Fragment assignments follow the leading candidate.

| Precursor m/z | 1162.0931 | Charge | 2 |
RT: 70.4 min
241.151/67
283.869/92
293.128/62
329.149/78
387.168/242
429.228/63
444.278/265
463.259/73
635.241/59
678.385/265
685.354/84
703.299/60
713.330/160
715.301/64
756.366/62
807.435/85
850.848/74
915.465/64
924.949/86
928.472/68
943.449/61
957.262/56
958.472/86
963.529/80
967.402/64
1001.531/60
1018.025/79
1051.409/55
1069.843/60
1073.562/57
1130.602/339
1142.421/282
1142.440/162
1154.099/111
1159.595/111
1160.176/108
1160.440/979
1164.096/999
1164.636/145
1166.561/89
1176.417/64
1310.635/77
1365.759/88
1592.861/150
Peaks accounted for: 444.278 y4; 678.385 y6 +PH; 807.435 y7 +E; 1592.861 y15; 387.168 b4; 958.472 b11; 713.330 b8-18
Candidate: (ac)-AAAMVSSAGGLLAM(ox)LNEPHPSLK (prob. 90%)
Modifications: acetylation on the N-terminus and oxidation on M14
Formula: C100H167N27O32S2
Mass error: +0.2 ppm
Share of listed intensity explained: 19%
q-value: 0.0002
Observed mass: 2322.172 Da

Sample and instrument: Sample source (organism): Arabidopsis thaliana. Recorded for this sample: extract: IgG bead affinity purification, in-gel tryptic digest. Enzyme: trypsin. Tandem mass spectra were obtained on maXis.